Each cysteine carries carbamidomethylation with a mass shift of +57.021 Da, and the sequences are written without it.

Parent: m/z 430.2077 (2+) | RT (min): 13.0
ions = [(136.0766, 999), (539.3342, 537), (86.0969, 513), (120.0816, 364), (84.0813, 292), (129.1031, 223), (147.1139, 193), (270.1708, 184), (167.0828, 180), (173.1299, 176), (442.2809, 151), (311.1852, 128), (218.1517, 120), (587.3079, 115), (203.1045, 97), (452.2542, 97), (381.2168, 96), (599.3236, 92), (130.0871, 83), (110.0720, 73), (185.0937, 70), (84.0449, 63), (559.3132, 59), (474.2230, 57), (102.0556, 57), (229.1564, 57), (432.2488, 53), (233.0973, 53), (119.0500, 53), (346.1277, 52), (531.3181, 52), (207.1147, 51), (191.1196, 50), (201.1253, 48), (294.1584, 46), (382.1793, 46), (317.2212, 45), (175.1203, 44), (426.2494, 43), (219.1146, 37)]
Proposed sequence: EMFAYAK (99%)
Monoisotopic mass: 858.3946 Da | Error: +7.3 ppm | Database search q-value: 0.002 | Taxon: Saccharomyces cerevisiae | Precursor neutral mass: 858.401 Da
What each peak is:
| m/z | ion |
|---|---|
| 84.0449 | immonium E-H2O |
| 84.0813 | immonium K-NH3 |
| 102.0556 | a1 |
| 120.0816 | immonium F |
| 129.1031 | y1-H2O |
| 130.0871 | y1-NH3 |
| 136.0766 | immonium Y |
| 147.1139 | y1 |
| 201.1253 | y2-NH3 |
| 218.1517 | y2 |
| 233.0973 | a2 |
| 381.2168 | y3 |
| 382.1793 | int(FAY) |
| 452.2542 | y4 |
| 599.3236 | y5 |

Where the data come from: Organism of origin: Saccharomyces cerevisiae. Proteolysis: trypsin. Fragmentation type: HCD.